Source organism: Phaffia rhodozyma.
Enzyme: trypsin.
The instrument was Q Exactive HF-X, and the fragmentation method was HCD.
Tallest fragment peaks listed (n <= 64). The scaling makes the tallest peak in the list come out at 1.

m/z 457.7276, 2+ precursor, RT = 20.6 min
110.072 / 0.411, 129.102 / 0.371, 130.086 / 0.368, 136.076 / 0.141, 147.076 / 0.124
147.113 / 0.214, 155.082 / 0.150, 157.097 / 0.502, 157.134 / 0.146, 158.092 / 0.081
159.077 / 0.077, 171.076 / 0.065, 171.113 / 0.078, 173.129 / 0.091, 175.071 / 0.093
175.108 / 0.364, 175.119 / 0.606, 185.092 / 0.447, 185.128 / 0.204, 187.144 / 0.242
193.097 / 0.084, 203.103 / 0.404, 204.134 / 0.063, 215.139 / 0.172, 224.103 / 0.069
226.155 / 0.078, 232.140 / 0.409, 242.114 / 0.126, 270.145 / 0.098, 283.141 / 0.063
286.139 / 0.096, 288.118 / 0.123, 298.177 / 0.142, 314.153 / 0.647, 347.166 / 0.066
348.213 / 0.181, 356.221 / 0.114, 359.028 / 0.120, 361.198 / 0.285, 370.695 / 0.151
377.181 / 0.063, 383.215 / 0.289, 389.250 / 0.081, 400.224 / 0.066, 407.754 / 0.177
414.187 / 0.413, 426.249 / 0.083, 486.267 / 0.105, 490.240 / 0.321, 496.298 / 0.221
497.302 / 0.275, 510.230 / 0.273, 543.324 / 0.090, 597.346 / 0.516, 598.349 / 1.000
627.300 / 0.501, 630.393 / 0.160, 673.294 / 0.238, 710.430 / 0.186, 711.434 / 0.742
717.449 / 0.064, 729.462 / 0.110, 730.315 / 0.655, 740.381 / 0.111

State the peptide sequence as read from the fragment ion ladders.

The precursor is at m/z 457.7276, its charge is 2+, and its neutral mass is 913.441 Da.

y ladder as read from the C-terminus, with water plus a proton (19.018) as the base:
y1 175.119: +156.101 = R
y2 361.198: +186.079 = W
y3 490.240: +129.042 = E
y4 627.300: +137.060 = H
y5 740.381: +113.081 = L/I
From the last y ion to the intact peptide (MH+): 174.07 = tentatively S + S

Reading, N- to C-terminus: <gap 174.07>LHEWR (unresolved stretches are given as masses). L stands for leucine or isoleucine, which have the same mass.

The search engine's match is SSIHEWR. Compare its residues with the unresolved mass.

The gap of 174.07 is SS, calculated 174.064.
The peptide's calculated mass is 913.441 Da.

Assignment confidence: near certain
Ions assigned:
314.153  y4++
175.119  y1
627.300  y4
110.072  immonium H
490.240  y3
361.198  y2
370.695  y5++
147.076  a2
740.381  y5
270.145  b3-H2O
175.071  b2
158.092  y1-NH3
Probable second peptide in the scan: TTITIAHR (2+, m/z 456.77): b2 203.103, y3 383.215, y4 496.298, y5 597.346, y6 710.430